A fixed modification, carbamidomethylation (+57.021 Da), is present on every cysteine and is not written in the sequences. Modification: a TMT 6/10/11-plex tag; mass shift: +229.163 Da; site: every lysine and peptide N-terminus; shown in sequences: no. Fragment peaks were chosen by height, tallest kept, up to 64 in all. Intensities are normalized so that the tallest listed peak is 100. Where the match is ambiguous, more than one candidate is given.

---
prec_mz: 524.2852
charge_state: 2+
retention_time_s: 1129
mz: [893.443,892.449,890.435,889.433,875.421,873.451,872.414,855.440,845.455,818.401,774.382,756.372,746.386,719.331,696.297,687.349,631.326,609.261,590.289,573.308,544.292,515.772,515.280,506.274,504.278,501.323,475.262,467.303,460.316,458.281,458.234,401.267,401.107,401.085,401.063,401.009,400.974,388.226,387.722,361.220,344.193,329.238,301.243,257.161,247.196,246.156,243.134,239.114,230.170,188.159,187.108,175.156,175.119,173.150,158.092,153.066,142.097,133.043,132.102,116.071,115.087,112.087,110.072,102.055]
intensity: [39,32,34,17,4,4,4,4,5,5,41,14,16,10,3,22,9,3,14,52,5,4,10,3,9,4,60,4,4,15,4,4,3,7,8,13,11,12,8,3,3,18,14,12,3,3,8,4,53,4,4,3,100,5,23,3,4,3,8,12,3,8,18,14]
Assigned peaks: {"y1": 175.119, "y3": 361.220, "y4": 475.262, "y5": 590.289, "y6": 719.331, "b1": 329.238, "b2": 458.281, "b3": 573.308, "b4": 687.349, "b5": 774.382, "b6": 873.451, "y1-NH3": 158.092, "y2-NH3": 257.161, "y3-NH3": 344.193, "y4-NH3": 458.234, "b5-H2O": 756.372, "b6-H2O": 855.440, "a1": 301.243, "a5": 746.386, "a6": 845.455, "prec-H2O^2": 515.280, "prec-NH3^2": 515.772, "internal SV": 187.108, "imm(E)": 102.055, "imm(R-NH3)": 112.087, "tag ion": 230.170}
Likeliest peptide: VEDNSVR
Probability correct: 99%
Also possible: none in contention
Precursor error: -0.1 ppm
Matched intensity: 62%
Bond coverage: 6 of 6
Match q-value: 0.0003
Source protein: PHD finger protein 3 (Phf3, D3ZKI5)
Location: 118-124
Protein's organism: Rattus norvegicus
Neutral mass: 1046.556 Da

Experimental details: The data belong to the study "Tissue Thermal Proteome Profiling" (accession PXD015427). The sample was obtained from Rattus norvegicus. Digestion protease: trypsin. MS2 spectra: HCD, acquired on Q Exactive.